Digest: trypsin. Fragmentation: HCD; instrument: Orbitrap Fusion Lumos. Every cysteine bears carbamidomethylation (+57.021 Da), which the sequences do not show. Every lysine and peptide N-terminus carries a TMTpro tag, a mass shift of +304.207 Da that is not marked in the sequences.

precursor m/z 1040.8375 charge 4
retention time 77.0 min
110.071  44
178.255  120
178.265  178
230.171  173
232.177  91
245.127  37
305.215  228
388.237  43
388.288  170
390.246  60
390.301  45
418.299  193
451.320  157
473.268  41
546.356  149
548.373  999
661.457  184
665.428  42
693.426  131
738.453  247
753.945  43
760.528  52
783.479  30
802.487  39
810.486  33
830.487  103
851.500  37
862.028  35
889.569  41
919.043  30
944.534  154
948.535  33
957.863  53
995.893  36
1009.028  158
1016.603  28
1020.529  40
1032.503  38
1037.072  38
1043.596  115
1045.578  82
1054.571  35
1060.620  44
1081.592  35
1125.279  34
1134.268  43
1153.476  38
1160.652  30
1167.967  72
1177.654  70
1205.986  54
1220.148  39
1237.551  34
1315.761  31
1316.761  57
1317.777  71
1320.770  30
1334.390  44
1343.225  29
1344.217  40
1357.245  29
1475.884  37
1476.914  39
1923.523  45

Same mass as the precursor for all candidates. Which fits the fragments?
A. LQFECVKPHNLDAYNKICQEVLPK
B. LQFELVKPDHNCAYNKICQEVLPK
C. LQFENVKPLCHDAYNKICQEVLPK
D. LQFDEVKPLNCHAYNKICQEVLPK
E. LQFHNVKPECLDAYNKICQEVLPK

The answer is E, LQFHNVKPECLDAYNKICQEVLPK.

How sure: very strong, 99%
Labelled peaks: 548.373 y2; 738.453 b7^2; 305.215 whole tag; 418.299 b1; 661.457 y3; 451.320 y1; 944.534 b5; 546.356 b2; 693.426 b3; 1043.596 b6; 830.487 b4; 1045.578 b12^2; 1177.654 y7; 760.528 y4; 390.301 a1; 110.071 immonium H; 1134.268 b20^3; 665.428 a3; 889.569 y5; 802.487 a4; 1037.072 b12-NH3^2; 851.500 b9^2; 1475.884 b7; 862.028 y9^2; 919.043 y10^2; 783.479 int(HNVK); 1343.225 y17^2